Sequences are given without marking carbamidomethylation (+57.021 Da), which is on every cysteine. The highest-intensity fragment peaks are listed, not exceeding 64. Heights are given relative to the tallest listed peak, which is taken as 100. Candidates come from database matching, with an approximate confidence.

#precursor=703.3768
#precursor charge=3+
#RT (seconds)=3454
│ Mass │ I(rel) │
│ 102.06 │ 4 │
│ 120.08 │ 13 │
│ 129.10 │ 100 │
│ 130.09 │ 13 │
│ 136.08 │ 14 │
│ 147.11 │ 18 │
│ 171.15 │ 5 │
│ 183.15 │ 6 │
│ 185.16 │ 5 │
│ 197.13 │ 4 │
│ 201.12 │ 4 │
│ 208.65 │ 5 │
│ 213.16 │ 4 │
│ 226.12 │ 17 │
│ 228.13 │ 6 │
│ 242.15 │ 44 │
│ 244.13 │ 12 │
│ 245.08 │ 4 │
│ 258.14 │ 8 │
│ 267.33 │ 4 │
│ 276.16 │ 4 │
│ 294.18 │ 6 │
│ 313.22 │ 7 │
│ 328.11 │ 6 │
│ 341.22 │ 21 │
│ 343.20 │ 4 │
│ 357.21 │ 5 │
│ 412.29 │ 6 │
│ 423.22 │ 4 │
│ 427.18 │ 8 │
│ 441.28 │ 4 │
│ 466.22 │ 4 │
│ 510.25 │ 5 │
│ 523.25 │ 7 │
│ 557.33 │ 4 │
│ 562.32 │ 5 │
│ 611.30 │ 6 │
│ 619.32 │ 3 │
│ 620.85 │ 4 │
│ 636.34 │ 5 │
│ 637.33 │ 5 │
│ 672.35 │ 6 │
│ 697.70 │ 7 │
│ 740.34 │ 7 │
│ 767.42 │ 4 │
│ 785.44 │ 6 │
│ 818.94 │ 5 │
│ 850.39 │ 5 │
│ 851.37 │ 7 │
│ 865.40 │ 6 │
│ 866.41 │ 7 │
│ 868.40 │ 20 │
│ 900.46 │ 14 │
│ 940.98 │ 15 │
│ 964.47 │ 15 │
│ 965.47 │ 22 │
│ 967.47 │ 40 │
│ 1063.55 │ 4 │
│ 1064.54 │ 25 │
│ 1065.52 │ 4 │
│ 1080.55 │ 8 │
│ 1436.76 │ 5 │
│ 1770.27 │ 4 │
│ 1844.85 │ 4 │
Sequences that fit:
1) KVDETVLDKIVQETSFEK (prob. 99%)
Formula: C93H154N22O33 | Bonds covered: 15 of 17 | Taxon: Homo sapiens | Precursor neutral mass: 2107.109 Da
Peaks accounted for: 102.06 -> imm E; 120.08 -> imm F; 129.10 -> y1-H2O+; 130.09 -> y1-NH3+; 147.11 -> y1+; 258.14 -> y2-H2O+; 276.16 -> y2+; 343.20 -> b3+; 357.21 -> internal LDK; 423.22 -> y3+; 510.25 -> y4+; 562.32 -> b10-H2O++; 611.30 -> y5+; 672.35 -> b6+; 697.70 -> prec-NH3+++; 740.34 -> y6+; 767.42 -> b7-H2O+; 785.44 -> b7+; 818.94 -> y14++; 850.39 -> y7-H2O+; 851.37 -> y7-NH3+; 868.40 -> y7+; 900.46 -> b8+; 940.98 -> y16++; 967.47 -> y8+; 1080.55 -> y9+; 1436.76 -> y12+
Probable second peptide in the scan: GALVVVNDLGGDFK [z=2] - 242.15 -> b3+; 341.22 -> b4+; 523.25 -> y5+; 865.40 -> y8+; 964.47 -> y9+

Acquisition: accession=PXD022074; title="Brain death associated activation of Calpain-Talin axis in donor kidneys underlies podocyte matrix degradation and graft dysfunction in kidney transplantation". The sample under study is from Homo sapiens. The sample: run type: fraction series; material: kidney cortex biopsy, pooled; fraction: gel slice 16. Proteins were proteolysed with trypsin. Spectra from Q Exactive HF.